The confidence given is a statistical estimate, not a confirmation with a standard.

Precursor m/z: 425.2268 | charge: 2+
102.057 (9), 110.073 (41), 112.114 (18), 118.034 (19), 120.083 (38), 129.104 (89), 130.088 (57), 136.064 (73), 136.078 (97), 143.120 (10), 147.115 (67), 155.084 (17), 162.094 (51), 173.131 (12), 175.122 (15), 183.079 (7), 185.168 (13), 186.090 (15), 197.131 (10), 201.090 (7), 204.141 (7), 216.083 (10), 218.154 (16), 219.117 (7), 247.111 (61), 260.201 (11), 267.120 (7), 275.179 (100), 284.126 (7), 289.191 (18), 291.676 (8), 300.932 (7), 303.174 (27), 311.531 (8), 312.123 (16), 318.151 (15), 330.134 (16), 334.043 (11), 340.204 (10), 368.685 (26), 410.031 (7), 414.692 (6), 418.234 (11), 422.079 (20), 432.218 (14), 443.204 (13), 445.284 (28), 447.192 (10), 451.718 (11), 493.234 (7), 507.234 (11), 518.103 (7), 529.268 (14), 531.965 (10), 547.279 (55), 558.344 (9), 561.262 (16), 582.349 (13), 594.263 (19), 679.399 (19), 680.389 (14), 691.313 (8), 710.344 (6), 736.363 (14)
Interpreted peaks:
275.179 a(2)
136.078 immonium Y
129.104 y(1)-H2O
147.115 y(1)
130.088 y(1)-NH3
547.279 y(5)
303.174 b(2)
112.114 a(1)
289.191 y(3)
330.134 int EEA
561.262 b(4)
218.154 y(2)
312.123 int EEA-H2O
432.218 b(3)
529.268 y(5)-H2O
418.234 y(4)
102.057 immonium E
710.344 y(6)
First choice: (+26.02)-LYEEAAK
Probability correct: 0.80
Measured neutral mass: 848.439 Da

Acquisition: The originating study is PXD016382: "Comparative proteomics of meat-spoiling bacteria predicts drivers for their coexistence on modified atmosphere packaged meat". Cells lysed in 8 M urea by bead beating, reduced (DTT), alkylated (chloroacetamide), trypsin digested, desalted; nanoLC C18 50 min gradient on Q Exactive HF-X, DDA, HCD, positive mode, label-free quantification. Conditions of this sample: material: bacterial cells; medium: meat simulation medium; time: exponential growth phase. Proteolysis was carried out with trypsin. Fragmentation: HCD; instrument: Q Exactive HF-X.